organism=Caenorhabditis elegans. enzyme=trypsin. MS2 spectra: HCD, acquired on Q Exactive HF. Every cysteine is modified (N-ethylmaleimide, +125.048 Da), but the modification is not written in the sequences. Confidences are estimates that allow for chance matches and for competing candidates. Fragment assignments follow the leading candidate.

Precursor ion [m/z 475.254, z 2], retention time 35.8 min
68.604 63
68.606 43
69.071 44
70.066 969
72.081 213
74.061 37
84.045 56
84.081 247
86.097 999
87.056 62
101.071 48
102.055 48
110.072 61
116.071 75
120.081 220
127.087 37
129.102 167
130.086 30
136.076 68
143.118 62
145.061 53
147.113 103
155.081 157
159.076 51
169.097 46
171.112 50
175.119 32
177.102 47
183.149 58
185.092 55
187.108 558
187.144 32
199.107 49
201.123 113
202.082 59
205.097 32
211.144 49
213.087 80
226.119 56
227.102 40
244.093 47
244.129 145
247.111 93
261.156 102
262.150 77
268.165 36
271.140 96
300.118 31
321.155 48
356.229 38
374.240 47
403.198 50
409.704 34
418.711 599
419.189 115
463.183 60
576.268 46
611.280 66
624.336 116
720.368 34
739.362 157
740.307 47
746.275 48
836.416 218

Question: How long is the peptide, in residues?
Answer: Residue count: 8.

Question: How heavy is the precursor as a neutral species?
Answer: 948.493 Da, i.e. (m/z − 1.00728) × 2.

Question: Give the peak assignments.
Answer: 147.113: y1; 261.156: y2; 374.240: y3; 624.336: y5; 739.362: y6; 836.416: y7; 418.711: y7^2+; 211.144: b2; 576.268: b5; 129.102: y1-18; 130.086: y1-17; 244.129: y2-17; 356.229: y3-18; 409.704: y7-18^2+; 183.149: a2; 185.092: internal PD-28; 213.087: internal PD; 300.118: internal PDS; 463.183: internal PDSY; 70.066: imm P; 84.081: imm K-17; 86.097: imm L/I; 87.056: imm N; 136.076: imm Y

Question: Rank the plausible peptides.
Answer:
1) IPDSYINK, 98%